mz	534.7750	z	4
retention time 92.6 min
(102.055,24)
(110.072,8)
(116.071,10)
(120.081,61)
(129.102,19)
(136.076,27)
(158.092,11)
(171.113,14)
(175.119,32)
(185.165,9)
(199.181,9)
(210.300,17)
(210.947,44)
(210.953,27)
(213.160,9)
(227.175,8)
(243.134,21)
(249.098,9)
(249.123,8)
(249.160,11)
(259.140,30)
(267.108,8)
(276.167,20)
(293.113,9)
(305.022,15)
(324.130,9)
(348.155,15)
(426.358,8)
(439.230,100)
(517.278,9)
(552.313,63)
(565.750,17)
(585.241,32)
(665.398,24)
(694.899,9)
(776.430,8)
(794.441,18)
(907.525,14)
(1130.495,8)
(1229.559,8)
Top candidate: EHGFNPTEFAVLELLYTR
Assignment confidence: 99%
Modifications: none | Formula: C99H146N24O29 | Calculated mass: 2135.0688 Da | Precursor error: +1.0 ppm | Cleavages seen: 11 of 17 | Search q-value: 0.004 | Organism: Bacillus subtilis | Precursor neutral mass: 2135.071 Da
Assigned peaks:
  175.119 y1
  276.167 y2
  439.230 y3
  552.313 y4
  665.398 y5
  794.441 y6
  907.525 y7
  776.430 y13²⁺
  267.108 b2
  324.130 b3
  585.241 b5
  1130.495 b10
  565.750 b10²⁺
  1229.559 b11
  158.092 y1-NH3
  259.140 y2-NH3
  249.098 b2-H2O
  102.055 a1
  171.113 AV internal
  185.165 VL-CO internal
  199.181 LL-CO internal
  213.160 VL internal
  227.175 LL internal
  243.134 LE internal
  348.155 EFA internal
  110.072 imm. H
  120.081 imm. F
  136.076 imm. Y

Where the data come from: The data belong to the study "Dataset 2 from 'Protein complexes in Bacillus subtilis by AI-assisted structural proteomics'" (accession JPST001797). This sample is of Bacillus subtilis subsp. subtilis str. 168 origin. Sample conditions: strain: 168; material: cell debris (insoluble fraction); treatment: in-cell crosslinking with DSSO; fraction: SCX 7, SEC 8. Protease: trypsin. Acquisition was done on Q Exactive HF.